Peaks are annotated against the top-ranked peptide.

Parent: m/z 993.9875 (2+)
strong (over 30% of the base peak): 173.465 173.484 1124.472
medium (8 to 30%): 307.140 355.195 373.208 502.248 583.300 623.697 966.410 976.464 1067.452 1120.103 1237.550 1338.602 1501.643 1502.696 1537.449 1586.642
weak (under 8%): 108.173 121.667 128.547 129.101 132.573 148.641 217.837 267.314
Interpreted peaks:
1124.47: y10
1237.55: y11
1338.60: y12
1501.64: y13
355.20: b4-H2O
307.14: y2
373.21: b4
1067.45: y9
966.41: y8
129.10: y1-H2O
Plausible peptides:
1. IASTLYTLGTQDSTDLC[Carbamidomethyl]K (90%)
Modified residues: carbamidomethylation on C17
Calculated mass: 1985.9616 Da
Cleavages seen: 8 of 17
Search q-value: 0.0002
Protein's organism: Labeo rohita
Neutral mass: 1985.960 Da

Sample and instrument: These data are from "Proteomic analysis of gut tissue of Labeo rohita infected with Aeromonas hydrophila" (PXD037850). This one is from Labeo rohita. Sample details: material: intestine tissue; treatment: vehicle (PBS injection); time: 48 hours post infection. Peptides were produced with trypsin as the protease. Instrument and fragmentation method: Orbitrap Fusion, HCD.